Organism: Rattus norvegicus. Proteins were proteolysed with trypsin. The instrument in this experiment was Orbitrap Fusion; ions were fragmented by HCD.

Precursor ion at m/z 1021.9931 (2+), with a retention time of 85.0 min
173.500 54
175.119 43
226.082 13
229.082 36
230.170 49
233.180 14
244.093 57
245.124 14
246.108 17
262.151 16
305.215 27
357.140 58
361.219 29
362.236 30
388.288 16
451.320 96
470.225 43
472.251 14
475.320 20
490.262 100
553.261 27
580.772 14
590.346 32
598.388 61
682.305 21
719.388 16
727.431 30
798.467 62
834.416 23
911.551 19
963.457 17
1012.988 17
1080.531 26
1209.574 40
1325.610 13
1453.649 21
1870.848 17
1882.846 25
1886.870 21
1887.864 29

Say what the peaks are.
175.119 -> y1; 245.124 -> y2-NH3; 262.151 -> y2; 305.215 -> whole tag; 361.219 -> y3; 362.236 -> b1; 472.251 -> y4-H2O; 475.320 -> b2; 490.262 -> y4; 590.346 -> b3; 719.388 -> b4; 834.416 -> b5; 963.457 -> b6; 1012.988 -> p-H2O^2; 1080.531 -> y9; 1209.574 -> y10; 1325.610 -> b9; 1453.649 -> y12

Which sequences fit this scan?
(tmtpro)-GLDEDETNFLDEVSR
Confidence: firm, 99%

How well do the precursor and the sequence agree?
With a calculated m/z of 1021.9955, the error comes to -2.4 ppm.

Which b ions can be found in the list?
b1, b2, b3, b4, b5, b6 and b9.